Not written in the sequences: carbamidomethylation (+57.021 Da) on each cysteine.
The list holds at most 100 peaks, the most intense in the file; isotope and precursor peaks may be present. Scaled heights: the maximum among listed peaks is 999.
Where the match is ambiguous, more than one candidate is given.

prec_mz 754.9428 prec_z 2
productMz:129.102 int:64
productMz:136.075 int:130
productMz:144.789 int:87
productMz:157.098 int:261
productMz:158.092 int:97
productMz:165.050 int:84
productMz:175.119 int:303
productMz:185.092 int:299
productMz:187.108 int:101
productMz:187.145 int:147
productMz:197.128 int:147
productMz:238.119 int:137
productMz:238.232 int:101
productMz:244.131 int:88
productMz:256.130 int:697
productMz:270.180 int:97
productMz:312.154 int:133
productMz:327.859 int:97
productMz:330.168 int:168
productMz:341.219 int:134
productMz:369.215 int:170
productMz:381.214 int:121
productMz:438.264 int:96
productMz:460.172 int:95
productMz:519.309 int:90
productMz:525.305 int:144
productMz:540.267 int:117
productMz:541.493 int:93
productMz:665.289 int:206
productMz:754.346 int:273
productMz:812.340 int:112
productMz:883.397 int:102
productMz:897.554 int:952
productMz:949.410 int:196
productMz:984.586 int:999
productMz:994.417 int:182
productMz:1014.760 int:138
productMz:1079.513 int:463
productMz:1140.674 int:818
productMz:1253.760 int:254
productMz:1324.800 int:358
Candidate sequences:
1. SPALK[Formyl]SPLQSVVVR, probability 40%
Measured neutral mass: 1507.871 Da
Ion assignments: y9 (984.586) | y8 (897.554) | y10 (1140.674) | b3 (256.130) | y12 (1324.800) | y1 (175.119) | b2 (185.092) | a2 (157.098) | y11 (1253.760) | b4 (369.215) | b5 (525.305) | b3-H2O (238.119) | a4 (341.219) | internal SV (187.108) | y1-NH3 (158.092) | internal LK[Formyl] (270.180) | internal K[Formyl]S (244.131)

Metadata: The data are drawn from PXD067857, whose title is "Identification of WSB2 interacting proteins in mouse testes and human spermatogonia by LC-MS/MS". The study's record names Homo sapiens and Mus musculus. The peptides result from digestion with trypsin. The measurements were made on Orbitrap Fusion Lumos. Peaks come from MaxQuant's processed lists, in which most multiply charged fragments are given as 1+.